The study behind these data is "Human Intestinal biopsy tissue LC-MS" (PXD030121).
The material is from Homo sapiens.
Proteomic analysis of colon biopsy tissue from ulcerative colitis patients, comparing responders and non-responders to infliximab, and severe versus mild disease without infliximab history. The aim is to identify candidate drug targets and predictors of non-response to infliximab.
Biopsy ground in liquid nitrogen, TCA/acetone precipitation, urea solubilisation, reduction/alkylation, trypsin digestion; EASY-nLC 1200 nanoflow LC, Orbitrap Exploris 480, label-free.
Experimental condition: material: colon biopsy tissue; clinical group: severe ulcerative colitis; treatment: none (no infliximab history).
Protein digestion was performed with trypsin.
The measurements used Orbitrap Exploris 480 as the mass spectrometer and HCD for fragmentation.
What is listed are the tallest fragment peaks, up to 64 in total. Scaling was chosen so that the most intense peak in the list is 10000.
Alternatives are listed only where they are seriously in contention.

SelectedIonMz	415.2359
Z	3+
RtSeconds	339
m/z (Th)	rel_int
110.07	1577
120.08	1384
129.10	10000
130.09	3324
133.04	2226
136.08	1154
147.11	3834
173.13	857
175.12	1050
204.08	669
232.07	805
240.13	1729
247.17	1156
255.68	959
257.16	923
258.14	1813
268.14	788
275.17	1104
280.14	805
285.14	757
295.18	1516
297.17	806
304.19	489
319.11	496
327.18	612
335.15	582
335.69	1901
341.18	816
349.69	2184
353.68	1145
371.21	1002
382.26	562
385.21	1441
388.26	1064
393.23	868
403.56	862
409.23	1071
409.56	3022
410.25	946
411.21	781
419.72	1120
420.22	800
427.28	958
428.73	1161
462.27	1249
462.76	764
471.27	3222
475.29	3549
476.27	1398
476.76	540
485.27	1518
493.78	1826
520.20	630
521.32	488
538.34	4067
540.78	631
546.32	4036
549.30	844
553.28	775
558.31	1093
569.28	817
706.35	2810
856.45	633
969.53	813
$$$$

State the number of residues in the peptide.
10 residues in total.

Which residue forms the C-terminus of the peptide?
The residue is lysine (K).

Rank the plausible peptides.
KC[+57.0215]LRNPSIQK
Reliability: 99%

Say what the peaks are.
129.10,y1-H2O
130.09,y1-NH3
133.04,Imm-C(cam)
147.11,y1
257.16,y2-H2O
258.14,y2-NH3
275.17,y2
385.21,b6(2+)
388.26,y3
409.23,precursor-H2O(3+)
409.56,precursor-NH3(3+)
419.72,b7-H2O(2+)
420.22,b7-NH3(2+)
428.73,b7(2+)
475.29,y4
476.76,b8-NH3(2+)
485.27,b8(2+)
540.78,b9-NH3(2+)
549.30,b9(2+)
558.31,y9(2+)
856.45,b7
969.53,b8

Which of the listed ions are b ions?
b6, b7, b8 and b9.

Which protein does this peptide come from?
Spondin-1 (SPON1, Q9HCB6), residues 719 to 728.

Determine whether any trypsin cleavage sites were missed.
2; cleavage was missed after K1 and R4.

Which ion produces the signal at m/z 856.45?
The peak at m/z 856.45 belongs to b7, i.e. the first 7 residues (KCLRNPS), charge 1+.